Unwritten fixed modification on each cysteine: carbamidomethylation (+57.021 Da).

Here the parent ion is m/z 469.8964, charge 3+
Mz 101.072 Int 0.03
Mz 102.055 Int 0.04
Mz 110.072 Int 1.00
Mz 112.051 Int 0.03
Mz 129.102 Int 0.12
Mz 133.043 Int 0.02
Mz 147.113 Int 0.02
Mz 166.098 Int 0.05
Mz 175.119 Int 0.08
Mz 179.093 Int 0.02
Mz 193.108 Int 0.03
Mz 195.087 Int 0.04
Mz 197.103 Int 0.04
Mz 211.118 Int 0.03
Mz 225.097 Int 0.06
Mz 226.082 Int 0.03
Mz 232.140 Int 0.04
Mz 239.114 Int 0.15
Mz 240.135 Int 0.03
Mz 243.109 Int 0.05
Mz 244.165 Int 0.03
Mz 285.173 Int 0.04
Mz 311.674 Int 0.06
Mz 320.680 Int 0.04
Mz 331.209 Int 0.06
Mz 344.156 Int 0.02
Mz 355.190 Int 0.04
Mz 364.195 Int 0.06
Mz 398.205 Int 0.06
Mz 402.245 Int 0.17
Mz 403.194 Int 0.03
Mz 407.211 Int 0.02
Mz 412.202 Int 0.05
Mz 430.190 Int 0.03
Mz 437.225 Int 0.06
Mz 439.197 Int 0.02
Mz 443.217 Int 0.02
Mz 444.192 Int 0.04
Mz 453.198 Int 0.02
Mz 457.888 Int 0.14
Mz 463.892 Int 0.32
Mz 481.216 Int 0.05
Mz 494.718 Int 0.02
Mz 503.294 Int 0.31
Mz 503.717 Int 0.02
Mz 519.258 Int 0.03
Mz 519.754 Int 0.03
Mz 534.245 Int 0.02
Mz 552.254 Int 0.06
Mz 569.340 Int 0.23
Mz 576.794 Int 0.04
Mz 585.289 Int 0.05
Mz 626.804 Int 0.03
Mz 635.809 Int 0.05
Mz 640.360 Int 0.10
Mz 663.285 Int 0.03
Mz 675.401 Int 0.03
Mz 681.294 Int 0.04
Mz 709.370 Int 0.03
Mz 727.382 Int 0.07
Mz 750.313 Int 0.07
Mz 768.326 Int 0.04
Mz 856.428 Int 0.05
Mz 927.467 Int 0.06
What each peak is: 175.119 y1 +R; 232.140 y2 +G; 331.209 y3 +V; 402.245 y4 +A; 503.294 y5 +T; 640.360 y6 +H; 320.680 y6 2+; 727.382 y7 +S; 364.195 y7 2+; 856.428 y8 +E; 927.467 y9 +A; 585.289 y11 2+ +NQ; 635.809 y12 2+ +T; 239.114 b2 +HT; 481.216 b4 +NQ; 552.254 b5 +A; 681.294 b6 +E; 768.326 b7 +S; 453.198 b8 2+ +H; 503.717 b9 2+ +T; 311.674 y6-H2O 2+; 709.370 y7-H2O; 355.190 y7-H2O 2+; 519.258 y10-H2O 2+; 519.754 y10-NH3 2+; 626.804 y12-H2O 2+; 534.245 b5-H2O; 663.285 b6-H2O; 750.313 b7-H2O; 444.192 b8-H2O 2+; 494.718 b9-H2O 2+; 211.118 a2; 463.892 parent-H2O 3+; 197.103 SH-CO internal; 225.097 SH internal; 243.109 NQ internal; 344.156 TNQ internal; 101.072 Imm-Q; 102.055 Imm-E; 110.072 Imm-H
Rank 1: HTNQAESHTAVGR - 99%
Monoisotopic mass: 1406.6651 Da
Precursor mass error: +1.6 ppm
Cleavages seen: 11 of 12
Source protein: Multimerin-1 (MMRN1, Q13201)
Protein's organism: Homo sapiens
Neutral mass: 1406.667 Da
Stretches of unproven order: N3-Q4

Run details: Source species: Homo sapiens. The sample: material: peripheral blood mononuclear cell nuclear extract; treatment: none (nuclear proteome); extract: nuclear extract, FASP digest; method: label-free, UPS2 spike-in. Which fragmentation method? HCD.